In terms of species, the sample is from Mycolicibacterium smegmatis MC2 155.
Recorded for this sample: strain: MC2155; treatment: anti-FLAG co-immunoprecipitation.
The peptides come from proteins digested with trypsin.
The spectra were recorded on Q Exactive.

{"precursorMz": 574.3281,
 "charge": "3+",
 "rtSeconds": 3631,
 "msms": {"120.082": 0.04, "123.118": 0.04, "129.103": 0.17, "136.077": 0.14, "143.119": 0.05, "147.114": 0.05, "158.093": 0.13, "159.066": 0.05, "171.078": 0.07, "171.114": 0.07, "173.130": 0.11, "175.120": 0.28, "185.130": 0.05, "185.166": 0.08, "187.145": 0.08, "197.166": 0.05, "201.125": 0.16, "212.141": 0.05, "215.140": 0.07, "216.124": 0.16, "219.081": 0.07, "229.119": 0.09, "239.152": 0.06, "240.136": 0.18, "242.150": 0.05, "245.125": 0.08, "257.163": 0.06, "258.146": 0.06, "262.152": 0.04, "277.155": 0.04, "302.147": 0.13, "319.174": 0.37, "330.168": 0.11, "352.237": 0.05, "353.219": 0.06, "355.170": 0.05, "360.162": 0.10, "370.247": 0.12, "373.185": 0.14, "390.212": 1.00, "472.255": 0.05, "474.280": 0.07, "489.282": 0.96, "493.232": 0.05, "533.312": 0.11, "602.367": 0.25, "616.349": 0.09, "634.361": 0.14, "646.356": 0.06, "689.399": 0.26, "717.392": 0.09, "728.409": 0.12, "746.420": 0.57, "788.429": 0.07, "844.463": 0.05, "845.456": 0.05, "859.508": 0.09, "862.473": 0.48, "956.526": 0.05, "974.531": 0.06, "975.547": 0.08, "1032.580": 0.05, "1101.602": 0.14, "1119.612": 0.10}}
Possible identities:
1. KQLYTLDLGSLVAGSR (confident)
Formula: C76H129N21O24 | Theoretical neutral mass: 1719.9519 Da | Error: +6.1 ppm | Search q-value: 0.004 | From protein: ATP-dependent Clp protease ATP-binding subunit ClpC1 (clpC1, A0R574) | Location: 245-260 | Species: Mycolicibacterium smegmatis | Neutral mass: 1719.962 Da | Termini: one end was not made by the enzyme
Assigned peaks: y1+ (175.12) | y2+ (262.15) | y3+ (319.17) | y4+ (390.21) | y5+ (489.28) | y6+ (602.37) | y7+ (689.40) | y8+ (746.42) | y9+ (859.51) | y10+ (974.53) | b2+ (257.16) | b3+ (370.25) | b4+ (533.31) | b5+ (634.36) | b7+ (862.47) | b9+ (1032.58) | b10+ (1119.61) | y1-NH3+ (158.09) | y2-NH3+ (245.13) | y3-NH3+ (302.15) | y4-NH3+ (373.19) | y5-NH3+ (472.26) | y8-H2O+ (728.41) | y10-H2O+ (956.53) | y15-NH3++ (788.43) | b2-H2O+ (239.15) | b2-NH3+ (240.14) | b2-H2O++ (120.08) | b3-H2O+ (352.24) | b3-NH3+ (353.22) | b5-H2O+ (616.35) | b7-H2O+ (844.46) | b10-H2O+ (1101.60) | internal LG-CO (143.12) | internal LG (171.11) | internal SL-CO (173.13) | internal TL-CO (187.15) | internal SL (201.13) | internal TL (215.14) | internal LD (229.12) | internal QL (242.15) | internal LGS (258.15) | internal LY (277.16) | internal TLD (330.17) | internal YTLD (493.23) | imm Y (136.08)